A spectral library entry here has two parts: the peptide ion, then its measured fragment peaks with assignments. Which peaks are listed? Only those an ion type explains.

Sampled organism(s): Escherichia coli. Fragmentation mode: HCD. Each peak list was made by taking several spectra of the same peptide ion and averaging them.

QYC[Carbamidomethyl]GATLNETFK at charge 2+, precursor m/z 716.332
1140.53   35 y_10
980.50   55 y_9
852.44   41 y_7
751.40   21 y_6
707.33   100 parent-H2O 2+
638.31   16 y_5
294.18   23 y_2
292.13   24 b_2
264.13   46 a_2
147.11   42 y_1
136.08   80 imm Y
133.04   46 imm C(cam)
130.09   41 y_1-NH3
129.10   76 y_1-H2O
120.08   89 imm F
101.07   24 a_1
ID confidence: firm, 99%

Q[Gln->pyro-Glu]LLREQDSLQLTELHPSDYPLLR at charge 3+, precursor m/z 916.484
1650.88   30 b_14
1622.88   4 a_14
1537.80   20 b_13
1440.75   5 y_12
1408.75   3 b_12
1339.70   4 y_11
1307.70   7 b_11
1210.66   6 y_10
1194.62   17 b_10
1125.56   4 b_19 2+
1097.58   21 y_9
1066.56   13 b_9
1044.03   9 b_18 2+
960.52   100 y_8
953.48   8 b_8
943.50   3 y_8-NH3
935.46   3 b_8-H2O
910.49   5 parent-H2O 3+
894.47   16 b_15 2+
866.44   13 b_7
863.47   6 y_7
817.43   5 b_14-NH3 2+
760.40   5 b_13-H2O 2+
751.41   4 b_6
704.88   5 b_12 2+
695.87   7 b_12-H2O 2+
661.41   27 y_5
654.35   7 b_11 2+
597.81   4 b_10 2+
549.29   10 y_9 2+
540.29   7 y_9-H2O 2+
533.78   3 b_9 2+
524.78   4 b_9-H2O 2+
498.34   4 y_4
480.76   5 y_8 2+
329.18   3 SLQ internal
251.15   6 LH internal
244.09   5 QD internal
235.12   2 HP internal
223.16   3 LH-CO internal
215.14   4 LT internal
211.15   4 PL internal
201.12   2 SL internal
197.13   4 a_2
ID confidence: firm, 99%